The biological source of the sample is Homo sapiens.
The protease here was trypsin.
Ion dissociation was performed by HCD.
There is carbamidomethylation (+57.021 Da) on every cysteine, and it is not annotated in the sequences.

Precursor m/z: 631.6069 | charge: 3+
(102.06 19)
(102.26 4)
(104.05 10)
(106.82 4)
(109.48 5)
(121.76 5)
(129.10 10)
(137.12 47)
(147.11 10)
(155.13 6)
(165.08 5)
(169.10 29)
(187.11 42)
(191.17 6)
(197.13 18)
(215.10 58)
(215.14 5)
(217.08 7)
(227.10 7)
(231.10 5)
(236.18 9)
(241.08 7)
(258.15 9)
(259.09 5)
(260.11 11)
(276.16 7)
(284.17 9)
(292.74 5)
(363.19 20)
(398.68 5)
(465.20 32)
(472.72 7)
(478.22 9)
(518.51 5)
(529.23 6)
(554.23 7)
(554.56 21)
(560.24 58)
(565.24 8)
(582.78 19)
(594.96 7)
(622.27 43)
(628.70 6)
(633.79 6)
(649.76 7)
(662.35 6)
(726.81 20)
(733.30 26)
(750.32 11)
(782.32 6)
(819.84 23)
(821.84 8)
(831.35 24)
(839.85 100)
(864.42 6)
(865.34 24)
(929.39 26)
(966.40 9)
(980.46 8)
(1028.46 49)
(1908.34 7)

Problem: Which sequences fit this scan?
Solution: VDPEKDNETDQGSN(+0.98)SEK
Conf.: 0.99

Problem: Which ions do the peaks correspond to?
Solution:
m/z 102.06: imm E
m/z 129.10: y1-H2O+
m/z 147.11: y1+
m/z 187.11: a2+
m/z 215.10: b2+
m/z 217.08: internal-TD
m/z 227.10: internal-PE
m/z 231.10: y4-NH3++
m/z 258.15: y2-H2O+
m/z 276.16: y2+
m/z 363.19: y3+
m/z 478.22: y4+
m/z 560.24: y15+++
m/z 565.24: y5+
m/z 622.27: y6+
m/z 726.81: y13++
m/z 733.30: y7-NH3+
m/z 750.32: y7+
m/z 782.32: y14-H2O++
m/z 831.35: y15-NH3++
m/z 839.85: y15++
m/z 865.34: y8+
m/z 966.40: y9+
m/z 1028.46: b9+